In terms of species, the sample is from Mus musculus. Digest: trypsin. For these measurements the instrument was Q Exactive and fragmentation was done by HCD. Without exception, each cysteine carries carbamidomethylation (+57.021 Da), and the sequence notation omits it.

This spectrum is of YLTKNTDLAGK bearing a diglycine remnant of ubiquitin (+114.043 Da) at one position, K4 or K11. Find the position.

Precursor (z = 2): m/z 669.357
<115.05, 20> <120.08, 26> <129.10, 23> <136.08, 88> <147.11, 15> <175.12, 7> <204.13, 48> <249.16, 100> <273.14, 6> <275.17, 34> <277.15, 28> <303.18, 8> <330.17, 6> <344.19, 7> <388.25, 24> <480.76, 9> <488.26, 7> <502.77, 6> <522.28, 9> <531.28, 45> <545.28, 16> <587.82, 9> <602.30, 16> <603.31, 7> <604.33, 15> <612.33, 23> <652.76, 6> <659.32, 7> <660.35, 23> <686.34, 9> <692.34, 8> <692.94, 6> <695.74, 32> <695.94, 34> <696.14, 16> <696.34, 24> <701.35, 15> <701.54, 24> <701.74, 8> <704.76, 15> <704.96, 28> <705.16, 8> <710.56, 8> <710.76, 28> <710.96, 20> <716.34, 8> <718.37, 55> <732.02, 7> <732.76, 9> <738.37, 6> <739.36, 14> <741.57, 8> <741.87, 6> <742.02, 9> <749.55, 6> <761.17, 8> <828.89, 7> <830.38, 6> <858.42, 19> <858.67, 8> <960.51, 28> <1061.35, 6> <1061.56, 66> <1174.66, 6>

Take y2 at 204.13, y3 at 275.17 and y4 at 388.25: this evidence fits K4 and not K11. With the modification at K4, the peptide reads YLTK(gg)NTDLAGK.

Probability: 0.99
Annotated peaks:
mz,ion
129.10,y1-H2O
136.08,Y immonium
147.11,y1
204.13,y2
249.16,a2
275.17,y3
277.15,b2
330.17,int. TDL
344.19,int. TK(gg)
388.25,y4
480.76,y8²⁺
522.28,y9-H2O²⁺
531.28,y9²⁺
587.82,y10²⁺
603.31,b4-NH3
604.33,y6
660.35,precursor-H2O²⁺
701.35,y7-NH3
718.37,y7
960.51,y8
1061.56,y9